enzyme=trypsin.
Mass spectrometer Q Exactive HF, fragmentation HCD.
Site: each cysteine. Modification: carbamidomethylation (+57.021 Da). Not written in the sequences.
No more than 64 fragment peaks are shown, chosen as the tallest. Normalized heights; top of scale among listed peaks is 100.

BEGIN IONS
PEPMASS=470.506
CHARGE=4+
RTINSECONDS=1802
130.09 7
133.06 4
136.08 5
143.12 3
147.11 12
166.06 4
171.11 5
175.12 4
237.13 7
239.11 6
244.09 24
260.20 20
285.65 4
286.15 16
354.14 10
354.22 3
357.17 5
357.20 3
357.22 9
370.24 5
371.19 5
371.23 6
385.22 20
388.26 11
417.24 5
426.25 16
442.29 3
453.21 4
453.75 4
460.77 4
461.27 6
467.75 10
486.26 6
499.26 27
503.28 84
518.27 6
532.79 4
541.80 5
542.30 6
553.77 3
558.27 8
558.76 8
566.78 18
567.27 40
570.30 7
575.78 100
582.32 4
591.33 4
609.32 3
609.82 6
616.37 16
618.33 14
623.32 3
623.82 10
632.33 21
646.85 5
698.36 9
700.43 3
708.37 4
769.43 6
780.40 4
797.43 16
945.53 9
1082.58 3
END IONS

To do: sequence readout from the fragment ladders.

The precursor sits at m/z 470.506 with charge 4+, so the neutral mass is 1877.995 Da.

With water plus a proton (19.018) as the starting point, the y ladder from the C-terminus reads:
y1 147.11: +128.09 = K
y2 260.20: +113.09 = L/I
y3 388.26: +128.06 = Q
y4 503.28: +115.02 = maybe D
y5 616.37: +113.09 = L/I
y(n) 945.53: +329.16 = a gap of unknown composition
y(n) 1082.58: +137.05 = H
Whole peptide (MH+) minus the last y ion: 796.42 = a gap of unknown composition

The b series is read from the N-terminus and starts from a proton (1.007):
b2 286.15: +285.14 = a gap that fits E + R, or V + W (order open)
b3 385.22: +99.07 = V
b4 499.26: +114.04 = N
b5 570.30: +71.04 = A
b6 698.36: +128.06 = Q
b7 797.43: +99.07 = V

These singly charged ions give only part of the sequence: (285.14 Da)VNAQVH(329.16 Da)L(115.02 Da)QLK. Leu and Ile weigh the same, so both are written L.

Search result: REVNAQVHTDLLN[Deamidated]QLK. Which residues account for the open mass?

RE weighs 285.144, for the gap of 285.14.
TDL weighs 329.159, for the gap of 329.16.
N[Deamidated] weighs 115.027, for the gap of 115.02.
Its calculated mass is 1877.996 Da, and the precursor gives 1877.995.

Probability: 99%
Identified fragments: 147.11: y1+ +K | 260.20: y2+ +L | 388.26: y3+ +Q | 503.28: y4+ +N[Deamidated] | 616.37: y5+ +L | 945.53: y8+ +TDL | 1082.58: y9+ +H | 541.80: y9++ | 591.33: y10++ +V | 286.15: b2+ +RE | 385.22: b3+ +V | 499.26: b4+ +N | 570.30: b5+ +A | 285.65: b5++ | 698.36: b6+ +Q | 797.43: b7+ +V | 467.75: b8++ +H | 518.27: b9++ +T | 575.78: b10++ +D | 632.33: b11++ +L | 130.09: y1-NH3+ | 370.24: y3-H2O+ | 371.23: y3-NH3+ | 486.26: y4-NH3+ | 532.79: y9-H2O++ | 582.32: y10-H2O++ | 646.85: y11-NH3++ | 780.40: b7-NH3+ | 566.78: b10-H2O++ | 567.27: b10-NH3++ | 623.32: b11-H2O++ | 623.82: b11-NH3++ | 357.22: a3+ | 769.43: a7+ | 237.13: int VH | 239.11: int HT | 244.09: int N[Deamidated]Q | 354.14: int HTD | 357.17: int LN[Deamidated]Q | 453.21: int VHTD | 542.30: y9++ 13C